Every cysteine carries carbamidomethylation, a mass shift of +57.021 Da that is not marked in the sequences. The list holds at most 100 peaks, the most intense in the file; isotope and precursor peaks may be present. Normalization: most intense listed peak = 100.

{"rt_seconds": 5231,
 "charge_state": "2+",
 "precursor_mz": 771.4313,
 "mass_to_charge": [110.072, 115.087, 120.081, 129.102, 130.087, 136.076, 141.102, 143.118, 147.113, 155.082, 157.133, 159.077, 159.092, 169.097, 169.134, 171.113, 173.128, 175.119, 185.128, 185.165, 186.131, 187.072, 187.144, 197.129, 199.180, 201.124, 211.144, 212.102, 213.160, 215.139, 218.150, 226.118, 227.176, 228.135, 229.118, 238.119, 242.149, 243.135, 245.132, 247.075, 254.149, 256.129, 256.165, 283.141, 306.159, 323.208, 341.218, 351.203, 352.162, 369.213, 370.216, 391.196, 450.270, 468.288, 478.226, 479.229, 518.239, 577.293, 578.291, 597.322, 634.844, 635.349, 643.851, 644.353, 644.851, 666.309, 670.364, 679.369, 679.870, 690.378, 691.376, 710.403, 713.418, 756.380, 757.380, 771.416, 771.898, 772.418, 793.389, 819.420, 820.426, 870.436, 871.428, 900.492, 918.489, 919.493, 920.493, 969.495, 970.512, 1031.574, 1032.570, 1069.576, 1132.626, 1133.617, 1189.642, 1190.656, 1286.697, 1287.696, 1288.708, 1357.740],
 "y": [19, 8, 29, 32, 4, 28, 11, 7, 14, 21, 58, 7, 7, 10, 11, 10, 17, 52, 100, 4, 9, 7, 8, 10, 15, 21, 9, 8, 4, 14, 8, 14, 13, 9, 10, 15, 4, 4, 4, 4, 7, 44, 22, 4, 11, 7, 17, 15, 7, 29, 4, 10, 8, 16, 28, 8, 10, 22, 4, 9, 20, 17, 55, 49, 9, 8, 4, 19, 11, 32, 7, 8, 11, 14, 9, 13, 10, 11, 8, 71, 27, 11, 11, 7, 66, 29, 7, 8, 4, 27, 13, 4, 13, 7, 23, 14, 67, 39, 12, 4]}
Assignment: ALAPGTLVELVSTDR
Assignment confidence: confident
Modified residues: none
Elemental formula: C67H116N18O23
Precursor error: +1.3 ppm
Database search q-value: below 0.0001
Protein: UPF0033 domain-containing protein (MXAN_3207, Q1D7G5)
Residues: 27-41
Taxon: Myxococcus xanthus
Neutral mass: 1540.848 Da
Matched peaks: y1 at 175.119; y3 at 391.196; y4 at 478.226; y5 at 577.293; y6 at 690.378; y7 at 819.420; y8 at 918.489; y9 at 1031.574; y10 at 1132.626; y11 at 1189.642; y12 at 1286.697; y12 2+ at 643.851; y13 at 1357.740; y13 2+ at 679.369; b2 at 185.128; b3 at 256.165; y12-H2O 2+ at 634.844; y13-H2O 2+ at 670.364; a2 at 157.133; internal AP-CO at 141.102; internal PG at 155.082; internal GT at 159.077; internal AP at 169.097; internal LV-CO at 185.165; internal TL-CO at 187.144; internal TL-H2O at 197.129; internal VE-CO at 201.124; internal LV at 213.160; internal TL at 215.139; internal APG at 226.118; internal VE at 229.118; internal PGT-H2O at 238.119; internal EL at 243.135; internal PGT at 256.129; internal PGTL at 369.213; internal PGTLVE at 597.322; b2 iso1 at 186.131; internal PGTL iso1 at 370.216; y4 iso1 at 479.229; y12-H2O 2+ iso1 at 635.349; y12 2+ iso1 at 644.353; y12 2+ iso2 at 644.851; y13 2+ iso1 at 679.870; y6 iso1 at 691.376; y7 iso1 at 820.426; y8 iso1 at 919.493; y8 iso2 at 920.493; y9 iso1 at 1032.570; y12 iso1 at 1287.696; y12 iso2 at 1288.708

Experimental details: The sample material stems from Myxococcus xanthus DK 1622. Digest: trypsin. Spectra from Q Exactive.